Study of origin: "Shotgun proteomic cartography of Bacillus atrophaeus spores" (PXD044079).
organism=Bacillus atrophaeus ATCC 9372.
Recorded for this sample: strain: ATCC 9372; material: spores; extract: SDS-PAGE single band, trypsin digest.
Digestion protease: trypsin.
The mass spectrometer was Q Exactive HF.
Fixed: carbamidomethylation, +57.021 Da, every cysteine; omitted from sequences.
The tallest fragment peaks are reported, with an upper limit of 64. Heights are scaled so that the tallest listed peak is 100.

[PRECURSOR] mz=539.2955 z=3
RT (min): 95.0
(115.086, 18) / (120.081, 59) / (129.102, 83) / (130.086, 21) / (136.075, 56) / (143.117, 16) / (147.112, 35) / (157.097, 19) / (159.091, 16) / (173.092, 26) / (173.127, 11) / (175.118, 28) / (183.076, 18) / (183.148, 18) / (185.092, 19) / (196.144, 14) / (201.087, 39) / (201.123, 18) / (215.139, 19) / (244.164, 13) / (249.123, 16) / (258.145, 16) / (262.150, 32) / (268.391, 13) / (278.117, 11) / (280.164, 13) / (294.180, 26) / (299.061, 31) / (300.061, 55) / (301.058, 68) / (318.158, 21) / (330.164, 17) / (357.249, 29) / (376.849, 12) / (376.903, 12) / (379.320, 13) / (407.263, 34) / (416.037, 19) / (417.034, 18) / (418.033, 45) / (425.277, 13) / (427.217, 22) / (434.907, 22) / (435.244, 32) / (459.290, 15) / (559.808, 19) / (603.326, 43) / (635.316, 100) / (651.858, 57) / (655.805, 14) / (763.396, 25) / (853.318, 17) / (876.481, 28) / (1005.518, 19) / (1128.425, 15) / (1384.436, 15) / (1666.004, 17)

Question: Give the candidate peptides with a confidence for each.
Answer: EALPSIELKPFESR [firm]

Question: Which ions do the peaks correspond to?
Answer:
* 175.12 = y1
* 262.15 = y2
* 635.32 = y5
* 318.16 = y5++
* 763.40 = y6
* 876.48 = y7
* 1005.52 = y8
* 559.81 = y9++
* 603.33 = y10++
* 651.86 = y11++
* 434.91 = y11+++
* 201.09 = b2
* 183.08 = b2-H2O
* 173.09 = a2
* 330.16 = SIE internal
* 427.22 = PSIE internal
* 120.08 = imm. F
* 435.24 = y11+++ M+1